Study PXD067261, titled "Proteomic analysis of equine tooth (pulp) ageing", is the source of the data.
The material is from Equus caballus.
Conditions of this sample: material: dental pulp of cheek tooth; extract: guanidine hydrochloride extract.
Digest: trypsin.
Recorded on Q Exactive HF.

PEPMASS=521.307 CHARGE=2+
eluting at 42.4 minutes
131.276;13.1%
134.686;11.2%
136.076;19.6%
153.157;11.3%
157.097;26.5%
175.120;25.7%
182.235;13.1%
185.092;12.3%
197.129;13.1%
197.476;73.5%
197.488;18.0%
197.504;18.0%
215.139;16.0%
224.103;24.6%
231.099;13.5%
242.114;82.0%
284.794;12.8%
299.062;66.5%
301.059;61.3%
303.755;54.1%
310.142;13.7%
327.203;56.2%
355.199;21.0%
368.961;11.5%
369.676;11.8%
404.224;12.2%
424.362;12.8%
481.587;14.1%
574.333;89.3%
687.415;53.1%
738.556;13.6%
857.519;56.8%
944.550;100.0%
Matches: {"PSGLIGITGAR": "confident"}
Modified residues: none | Bonds covered: 7 of 10 | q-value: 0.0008 | Organism: Equus caballus | Order not fixed by the main ion series: G6-I7, T8-A10
Fragment matches: y(1) +R 175.120 | y(4) +TGA 404.224 | y(6) +GI 574.333 | y(7) +I 687.415 | y(9) +GL 857.519 | y(10) +S 944.550 | b(2) +PS 185.092 | b(3) +G 242.114 | b(4) +L 355.199 | b(3)-H2O 224.103 | a(2) 157.097 | a(4) 327.203 | internal IT-H2O 197.129 | internal IT 215.139